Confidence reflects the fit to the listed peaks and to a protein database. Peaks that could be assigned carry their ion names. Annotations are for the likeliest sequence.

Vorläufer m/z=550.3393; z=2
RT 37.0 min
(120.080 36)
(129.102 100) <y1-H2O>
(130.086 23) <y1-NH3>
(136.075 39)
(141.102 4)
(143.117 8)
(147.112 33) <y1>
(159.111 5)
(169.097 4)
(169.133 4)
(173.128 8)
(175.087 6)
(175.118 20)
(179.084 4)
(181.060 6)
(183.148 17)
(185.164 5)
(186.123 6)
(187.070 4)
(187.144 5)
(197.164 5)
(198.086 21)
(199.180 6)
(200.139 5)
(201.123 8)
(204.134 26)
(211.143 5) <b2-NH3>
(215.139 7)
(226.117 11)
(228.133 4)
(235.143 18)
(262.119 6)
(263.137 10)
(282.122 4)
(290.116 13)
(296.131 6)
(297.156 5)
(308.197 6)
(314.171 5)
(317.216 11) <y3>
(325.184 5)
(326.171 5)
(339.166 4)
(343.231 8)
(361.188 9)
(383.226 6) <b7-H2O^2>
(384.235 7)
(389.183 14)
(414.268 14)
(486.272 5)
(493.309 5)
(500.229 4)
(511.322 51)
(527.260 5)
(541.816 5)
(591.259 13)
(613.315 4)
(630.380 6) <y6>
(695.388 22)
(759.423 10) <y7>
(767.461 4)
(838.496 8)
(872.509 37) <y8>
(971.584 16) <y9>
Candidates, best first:
1. KVLEALEGLK (95%)
PTMs: none
Molecular formula: C50H90N12O15
Theoretical neutral mass: 1098.6649 Da
Intensity explained: 31%
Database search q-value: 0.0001

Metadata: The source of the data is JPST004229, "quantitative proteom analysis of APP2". Sample origin: Arabidopsis thaliana. The protease used was trypsin. Acquisition: HCD on Orbitrap Exploris 480.